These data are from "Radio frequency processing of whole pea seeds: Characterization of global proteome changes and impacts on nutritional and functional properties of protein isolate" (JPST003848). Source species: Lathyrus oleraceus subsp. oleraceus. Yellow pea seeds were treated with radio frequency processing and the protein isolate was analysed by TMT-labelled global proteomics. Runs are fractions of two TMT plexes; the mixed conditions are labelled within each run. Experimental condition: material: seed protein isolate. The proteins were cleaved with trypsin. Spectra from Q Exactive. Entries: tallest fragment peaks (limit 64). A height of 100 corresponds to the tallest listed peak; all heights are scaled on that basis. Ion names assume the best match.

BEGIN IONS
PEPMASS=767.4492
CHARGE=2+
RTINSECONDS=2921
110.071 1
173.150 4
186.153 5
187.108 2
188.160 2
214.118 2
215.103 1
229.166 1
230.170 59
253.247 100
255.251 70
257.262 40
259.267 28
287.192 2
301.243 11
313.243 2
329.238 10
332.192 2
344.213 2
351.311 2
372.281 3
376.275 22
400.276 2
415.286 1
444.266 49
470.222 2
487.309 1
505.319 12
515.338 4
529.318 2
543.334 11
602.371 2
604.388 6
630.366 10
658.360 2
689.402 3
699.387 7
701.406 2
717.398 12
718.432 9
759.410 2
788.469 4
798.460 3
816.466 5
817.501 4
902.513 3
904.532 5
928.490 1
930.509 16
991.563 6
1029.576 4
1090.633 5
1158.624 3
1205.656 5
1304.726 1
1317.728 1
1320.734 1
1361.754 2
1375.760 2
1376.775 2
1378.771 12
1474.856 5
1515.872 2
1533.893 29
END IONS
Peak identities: 376.275 (y1), 505.319 (y2), 604.388 (y3), 718.432 (y4), 817.501 (y5), 904.532 (y6), 991.563 (y7), 1090.633 (y8), 1205.656 (y9), 329.238 (b1), 444.266 (b2), 543.334 (b3), 630.366 (b4), 717.398 (b5), 816.466 (b6), 930.509 (b7), 1029.576 (b8), 1158.624 (b9), 487.309 (y2-H2O), 701.406 (y4-NH3), 699.387 (b5-H2O), 798.460 (b6-H2O), 301.243 (a1), 515.338 (a3), 602.371 (a4), 689.402 (a5), 788.469 (a6), 902.513 (a7), 1533.893 (prec), 230.170 (cleaved tag)
First choice: [+229.1629]-VDVSSVNVEK[+229.1629], high
Molecular formula: C61[13C]8H118N14[15N]2O22 | Monoisotopic mass: 1532.8816 Da | Error: +1.5 ppm | Explained intensity: 51% | Cleavages seen: 9 of 9 | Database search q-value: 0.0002 | Taxon: Pisum sativum